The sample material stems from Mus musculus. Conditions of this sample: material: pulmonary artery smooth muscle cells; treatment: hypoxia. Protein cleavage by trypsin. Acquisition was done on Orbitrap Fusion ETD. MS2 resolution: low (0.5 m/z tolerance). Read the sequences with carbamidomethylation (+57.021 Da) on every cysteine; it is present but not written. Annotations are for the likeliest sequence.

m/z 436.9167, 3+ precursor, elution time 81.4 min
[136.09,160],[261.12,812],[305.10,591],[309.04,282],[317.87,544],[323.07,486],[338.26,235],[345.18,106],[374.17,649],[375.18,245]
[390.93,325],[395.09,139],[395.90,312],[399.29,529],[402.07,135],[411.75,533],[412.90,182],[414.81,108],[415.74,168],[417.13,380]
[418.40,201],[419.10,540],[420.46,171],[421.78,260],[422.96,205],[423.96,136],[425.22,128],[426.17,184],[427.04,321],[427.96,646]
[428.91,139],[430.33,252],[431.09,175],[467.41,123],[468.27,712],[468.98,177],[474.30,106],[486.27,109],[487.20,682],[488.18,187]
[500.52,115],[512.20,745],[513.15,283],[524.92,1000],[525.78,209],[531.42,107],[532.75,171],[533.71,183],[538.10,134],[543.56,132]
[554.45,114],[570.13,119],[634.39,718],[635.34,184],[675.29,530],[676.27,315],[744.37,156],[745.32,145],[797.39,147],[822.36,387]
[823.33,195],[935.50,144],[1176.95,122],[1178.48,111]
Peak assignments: 261.12 (y3), 374.17 (y4), 487.20 (y5), 634.39 (y6), 317.87 (y6 2+), 797.39 (y7), 399.29 (y7 2+), 532.75 (y10 2+), 512.20 (b5), 675.29 (b6), 338.26 (b6 2+), 822.36 (b7), 411.75 (b7 2+), 935.50 (b8), 468.27 (b8 2+), 524.92 (b9 2+), 395.09 (b4-H2O), 136.09 (imm(Y)), 488.18 (y5 isotope), 513.15 (b5 isotope), 635.34 (y6 isotope), 823.33 (b7 isotope)
Top candidate: IMAPVYFILGGK [0.99]
Modifications: none; Chemical formula: C64H101N13O14S; Theoretical neutral mass: 1307.7312 Da; Mass error: -2.2 ppm; Matched intensity: 51%; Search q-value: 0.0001; Protein match: Acid ceramidase (Asah1, Q9WV54); Precursor neutral mass: 1307.728 Da